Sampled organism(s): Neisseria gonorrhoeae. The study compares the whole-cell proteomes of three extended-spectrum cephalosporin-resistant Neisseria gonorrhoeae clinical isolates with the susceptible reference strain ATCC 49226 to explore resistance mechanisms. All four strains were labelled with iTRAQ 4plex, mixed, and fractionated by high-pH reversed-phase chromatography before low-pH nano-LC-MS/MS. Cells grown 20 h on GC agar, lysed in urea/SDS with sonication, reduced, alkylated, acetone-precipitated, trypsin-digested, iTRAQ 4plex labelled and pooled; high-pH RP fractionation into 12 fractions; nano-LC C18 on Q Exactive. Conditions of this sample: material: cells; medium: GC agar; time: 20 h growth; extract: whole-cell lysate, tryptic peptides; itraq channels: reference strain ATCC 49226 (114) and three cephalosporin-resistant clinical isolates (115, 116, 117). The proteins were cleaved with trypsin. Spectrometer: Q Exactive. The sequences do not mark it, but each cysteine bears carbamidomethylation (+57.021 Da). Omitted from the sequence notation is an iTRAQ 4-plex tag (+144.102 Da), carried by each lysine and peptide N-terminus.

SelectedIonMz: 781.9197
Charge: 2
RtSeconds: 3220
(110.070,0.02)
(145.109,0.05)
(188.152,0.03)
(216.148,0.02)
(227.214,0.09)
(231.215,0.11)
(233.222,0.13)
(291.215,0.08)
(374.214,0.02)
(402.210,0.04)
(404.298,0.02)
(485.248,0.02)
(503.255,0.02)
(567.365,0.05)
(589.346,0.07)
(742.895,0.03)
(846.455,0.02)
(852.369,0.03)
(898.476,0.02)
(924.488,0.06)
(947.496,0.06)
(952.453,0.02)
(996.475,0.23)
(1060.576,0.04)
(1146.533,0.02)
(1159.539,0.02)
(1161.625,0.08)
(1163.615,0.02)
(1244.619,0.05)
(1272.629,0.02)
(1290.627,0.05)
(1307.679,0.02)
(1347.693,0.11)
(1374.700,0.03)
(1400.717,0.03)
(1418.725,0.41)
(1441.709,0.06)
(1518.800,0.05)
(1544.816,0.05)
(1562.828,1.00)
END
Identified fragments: 145.109: tag ion, 188.152: a1, 216.148: b1, 291.215: y1, 374.214: a3, 402.210: b3, 404.298: y2, 485.248: b4-H2O, 503.255: b4, 567.365: y3, 846.455: y6, 947.496: y7, 996.475: b9, 1060.576: y8, 1159.539: b10, 1161.625: y9, 1272.629: b11, 1347.693: y11, 1562.828: parent
Peptide: AGETITAADYIK and a sodium ion in place of a proton (+21.982 Da), position not fixed by the fragments (probable, 90%)